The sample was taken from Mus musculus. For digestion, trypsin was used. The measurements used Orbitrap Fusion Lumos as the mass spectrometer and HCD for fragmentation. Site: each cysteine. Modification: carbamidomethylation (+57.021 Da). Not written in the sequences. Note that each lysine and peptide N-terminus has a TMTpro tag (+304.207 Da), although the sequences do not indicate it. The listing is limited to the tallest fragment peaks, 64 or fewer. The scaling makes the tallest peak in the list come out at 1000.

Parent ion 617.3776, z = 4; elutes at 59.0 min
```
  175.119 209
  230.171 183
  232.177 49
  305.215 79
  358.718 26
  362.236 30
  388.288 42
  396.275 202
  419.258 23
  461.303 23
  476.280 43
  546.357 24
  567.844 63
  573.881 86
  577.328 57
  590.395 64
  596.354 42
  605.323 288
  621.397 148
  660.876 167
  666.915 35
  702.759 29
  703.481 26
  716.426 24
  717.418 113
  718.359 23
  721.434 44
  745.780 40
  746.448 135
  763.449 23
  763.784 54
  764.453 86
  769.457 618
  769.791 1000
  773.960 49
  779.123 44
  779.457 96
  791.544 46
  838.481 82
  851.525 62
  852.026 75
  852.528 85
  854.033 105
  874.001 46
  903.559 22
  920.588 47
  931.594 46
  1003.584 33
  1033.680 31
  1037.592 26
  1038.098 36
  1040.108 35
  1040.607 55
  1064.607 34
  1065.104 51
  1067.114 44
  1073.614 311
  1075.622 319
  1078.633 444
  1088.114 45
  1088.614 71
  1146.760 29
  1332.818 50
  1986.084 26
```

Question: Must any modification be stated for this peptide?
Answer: No.

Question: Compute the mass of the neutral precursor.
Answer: In daltons, 2465.481, from (m/z − 1.00728) × 4.

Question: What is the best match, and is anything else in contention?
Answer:
#1 GGGEPKGELLEAIKR	0.99

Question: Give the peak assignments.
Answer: y1 +R = 175.119; y4 +AIK = 791.544; y4++ = 396.275; y5 +E = 920.588; y6 +L = 1033.680; y7 +L = 1146.760; y7++ = 573.881; y9 +GE = 1332.818; y9++ = 666.915; y11++ +PK = 931.594; y11+++ = 621.397; b1 +G = 362.236; b2 +G = 419.258; b3 +G = 476.280; b4 +E = 605.323; b6++ +PK = 567.844; b7++ +G = 596.354; b8++ +E = 660.876; b9++ +L = 717.418; b10++ +L = 773.960; b11++ +E = 838.481; b12++ +A = 874.001; y2-NH3 = 590.395; y3-NH3 = 703.481; y5-NH3 = 903.559; a4 = 577.328; internal GEPK = 716.426; intact tag = 305.215